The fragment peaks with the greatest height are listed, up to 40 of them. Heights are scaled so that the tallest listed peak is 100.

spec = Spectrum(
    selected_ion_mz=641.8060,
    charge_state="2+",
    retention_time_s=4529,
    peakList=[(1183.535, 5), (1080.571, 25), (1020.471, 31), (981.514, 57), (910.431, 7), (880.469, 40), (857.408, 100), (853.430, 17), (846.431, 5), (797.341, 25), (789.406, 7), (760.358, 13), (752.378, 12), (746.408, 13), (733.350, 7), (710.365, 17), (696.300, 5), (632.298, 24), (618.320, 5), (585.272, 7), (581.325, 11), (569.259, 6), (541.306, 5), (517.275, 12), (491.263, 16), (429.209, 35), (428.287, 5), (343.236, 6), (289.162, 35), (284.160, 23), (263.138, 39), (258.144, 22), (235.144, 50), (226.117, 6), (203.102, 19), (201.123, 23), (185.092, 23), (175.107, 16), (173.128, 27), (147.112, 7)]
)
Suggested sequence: VYYPQDLDNR [99%]
Formula: C57H83N15O19; Theoretical neutral mass: 1281.5990 Da; Error: -1.2 ppm; Intensity explained: 44%; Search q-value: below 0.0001; Source protein: tRNA pseudouridine synthase A (truA, Q6MQH6)
Peaks accounted for:
289.162  y2 +NR
517.275  y4 +LD
632.298  y5 +D
760.358  y6 +Q
857.408  y7 +P
429.209  y7^2
1020.471  y8 +Y
1183.535  y9 +Y
263.138  b2 +VY
235.144  a2
226.117  int. PQ
569.259  int. PQDLD

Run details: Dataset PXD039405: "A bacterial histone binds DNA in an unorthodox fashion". Conditions of this sample: organism: Bdellovibrio bacteriovorus; material: cells; extract: whole cell extract; method: Q Exactive, HCD, 120 min gradient. Proteolytic enzyme: trypsin. Spectra were acquired by HCD fragmentation.